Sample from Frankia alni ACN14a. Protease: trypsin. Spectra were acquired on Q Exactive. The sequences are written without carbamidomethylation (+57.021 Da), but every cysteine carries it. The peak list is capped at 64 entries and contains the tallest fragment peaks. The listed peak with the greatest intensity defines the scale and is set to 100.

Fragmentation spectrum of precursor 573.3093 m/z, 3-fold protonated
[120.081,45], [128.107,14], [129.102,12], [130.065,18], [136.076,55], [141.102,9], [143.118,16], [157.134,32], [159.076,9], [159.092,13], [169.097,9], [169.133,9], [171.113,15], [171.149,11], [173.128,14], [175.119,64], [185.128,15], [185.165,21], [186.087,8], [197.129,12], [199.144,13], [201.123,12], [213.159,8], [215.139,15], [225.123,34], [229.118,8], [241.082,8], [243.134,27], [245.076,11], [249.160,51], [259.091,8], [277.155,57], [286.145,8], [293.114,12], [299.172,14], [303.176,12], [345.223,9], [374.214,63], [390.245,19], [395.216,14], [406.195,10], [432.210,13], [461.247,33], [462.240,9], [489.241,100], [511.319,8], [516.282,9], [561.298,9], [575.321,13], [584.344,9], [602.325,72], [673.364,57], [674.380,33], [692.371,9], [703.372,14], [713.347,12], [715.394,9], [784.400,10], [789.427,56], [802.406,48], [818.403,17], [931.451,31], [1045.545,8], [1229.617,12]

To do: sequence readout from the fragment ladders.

The neutral mass calculated from the precursor m/z 573.3093 and charge 3+ is 1716.906 Da.

y series from the C-terminal end, starting value H2O + H+ (19.018):
y1 175.119: +156.101 = R
y2 303.176: +128.057 = Q
y3 374.214: +71.038 = A
y4 489.241: +115.027 = D
y5 602.325: +113.084 = L/I
y6 673.364: +71.039 = A
y7 802.406: +129.042 = E
y8 931.451: +129.045 = E
y ion 1229.617: +298.166 = an unread stretch
How far from the last y ion to MH+? 488.30 = an unread stretch

b-ion ladder, read starting at the N-terminus, from a single proton (1.007):
b2 277.155: +276.148 = a gap consistent with L/I + Y
b3 390.245: +113.090 = L/I
b ion 674.380: +284.135 = a gap consistent with F + H
b ion 1045.545: +371.165 = an unread stretch

Across the two ladders, b 390.245 to the complement of y 1229.617: 99.06 = V
Across the two ladders, b 674.380 to the complement of y 1229.617: 185.08 = a gap consistent with A + N, or G + Q
Across the two ladders, b 674.380 to the complement of y 931.451: 113.09 = L/I

From these steps alone: [gap 276.148]LV[gap 185.08]LEEALDAQR. I and L are not distinguished.

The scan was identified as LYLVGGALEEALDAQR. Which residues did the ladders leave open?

LY accounts for the 276.148 gap (calc. 276.147).
GGA accounts for the 185.08 gap (calc. 185.080).
Whole peptide: calculated 1716.905 Da, measured 1716.906.

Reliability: 0.99
Peak labels: 136.076 (imm Y), 157.134 (AL-CO internal), 175.119 (y1), 185.128 (AL internal), 185.165 (LV-CO internal), 186.087 (GGA internal), 201.123 (LD-CO internal), 213.159 (LV internal), 215.139 (LE-CO internal), 225.123 (LE-H2O internal), 229.118 (LD internal), 241.082 (EE-H2O internal), 243.134 (LE internal), 249.160 (a2), 259.091 (EE internal), 277.155 (b2), 299.172 (GGAL internal), 303.176 (y2), 374.214 (y3), 390.245 (b3), 489.241 (y4), 602.325 (y5), 673.364 (y6), 674.380 (b7), 784.400 (y7-H2O), 802.406 (y7), 931.451 (y8), 1045.545 (b10), 1229.617 (y12)